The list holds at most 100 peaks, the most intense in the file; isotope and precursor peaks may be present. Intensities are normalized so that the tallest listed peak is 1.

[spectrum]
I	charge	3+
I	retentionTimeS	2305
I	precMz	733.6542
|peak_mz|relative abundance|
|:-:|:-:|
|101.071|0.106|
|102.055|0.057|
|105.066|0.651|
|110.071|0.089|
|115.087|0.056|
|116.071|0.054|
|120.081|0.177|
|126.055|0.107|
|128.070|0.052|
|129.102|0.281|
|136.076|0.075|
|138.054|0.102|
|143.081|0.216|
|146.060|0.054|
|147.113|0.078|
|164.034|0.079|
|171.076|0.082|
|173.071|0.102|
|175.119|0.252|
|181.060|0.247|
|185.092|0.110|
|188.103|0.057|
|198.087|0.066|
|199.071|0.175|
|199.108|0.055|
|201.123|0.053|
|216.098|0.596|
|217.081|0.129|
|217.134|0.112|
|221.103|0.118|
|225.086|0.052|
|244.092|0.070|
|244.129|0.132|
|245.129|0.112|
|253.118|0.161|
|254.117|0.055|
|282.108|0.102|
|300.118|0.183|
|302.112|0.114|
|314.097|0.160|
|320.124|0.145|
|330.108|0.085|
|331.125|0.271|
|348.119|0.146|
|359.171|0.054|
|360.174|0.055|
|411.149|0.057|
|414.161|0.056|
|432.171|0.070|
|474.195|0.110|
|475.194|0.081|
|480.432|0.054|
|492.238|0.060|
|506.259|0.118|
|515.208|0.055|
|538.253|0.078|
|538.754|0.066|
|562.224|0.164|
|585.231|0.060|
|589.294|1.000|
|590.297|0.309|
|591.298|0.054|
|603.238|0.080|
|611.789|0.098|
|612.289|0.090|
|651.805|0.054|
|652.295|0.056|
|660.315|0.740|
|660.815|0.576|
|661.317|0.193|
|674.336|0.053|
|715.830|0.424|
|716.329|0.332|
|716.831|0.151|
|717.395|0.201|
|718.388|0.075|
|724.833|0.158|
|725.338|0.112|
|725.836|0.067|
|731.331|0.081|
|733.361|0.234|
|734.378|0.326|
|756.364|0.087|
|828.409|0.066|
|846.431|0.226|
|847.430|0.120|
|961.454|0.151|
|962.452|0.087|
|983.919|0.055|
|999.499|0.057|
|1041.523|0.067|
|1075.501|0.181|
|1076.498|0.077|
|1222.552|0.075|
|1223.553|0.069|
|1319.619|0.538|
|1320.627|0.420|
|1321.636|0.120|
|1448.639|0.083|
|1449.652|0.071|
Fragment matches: 101.07 imm(Q), 102.06 imm(E), 120.08 imm(F), 175.12 y1, 185.09 internal-PS, 188.10 a2, 198.09 b2-H2O, 199.07 b2-NH3, 216.10 b2, 217.08 internal-DT, 217.13 internal-PF-CO, 244.09 internal-QD, 245.13 internal-PF, 302.11 internal-TW[Dioxidation]-H2O, 314.10 b3-NH3, 320.12 internal-TW[Dioxidation], 330.11 internal-W[Dioxidation]E-H2O, 331.13 b3, 348.12 internal-W[Dioxidation]E, 359.17 internal-PFN, 414.16 b4-H2O, 432.17 b4, 474.20 internal-PFND, 492.24 y4, 515.21 b5-H2O, 538.25 y9^2, 538.75 y9^2 iso1, 589.29 y5, 590.30 y5 iso1, 591.30 y5 iso2, 603.24 internal-PFNDE, 611.79 y10^2, 612.29 y10^2 iso1, 651.81 y11-NH3^2, 660.32 y11^2, 660.82 y11^2 iso1, 661.32 y11^2 iso2, 715.83 y12-H2O^2, 716.33 y12-H2O^2 iso1, 716.83 y12-H2O^2 iso2, 717.40 y6, 724.83 y12^2, 725.34 y12^2 iso1, 725.84 y12^2 iso2, 731.33 internal-PFNDEK, 828.41 y7-H2O, 846.43 y7, 847.43 y7 iso1, 961.45 y8, 962.45 y8 iso1, 983.92 y16-NH3^2, 1075.50 y9, 1076.50 y9 iso1, 1222.55 y10, 1223.55 y10 iso1, 1319.62 y11, 1320.63 y11 iso1, 1321.64 y11 iso2
ID: SQDTTW[Dioxidation]EPFNDEKPSTER
Probability correct: 0.90
Lower-ranked matches: nothing close
Modifications: dioxidation on W6
Molecular formula: C92H135N25O38
Calculated mass: 2197.9400 Da
Error: +0.4 ppm
Share of listed intensity explained: 68%
Bonds covered: 13 of 17
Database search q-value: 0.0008
From protein: RE22315p (anon-21Ca, Q8SXU0)
Residues: 97-114
Species: Drosophila melanogaster
Precursor neutral mass: 2197.941 Da

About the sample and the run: The sample material stems from Drosophila melanogaster. Protease: trypsin. Acquisition details: instrument Q Exactive, fragmentation HCD.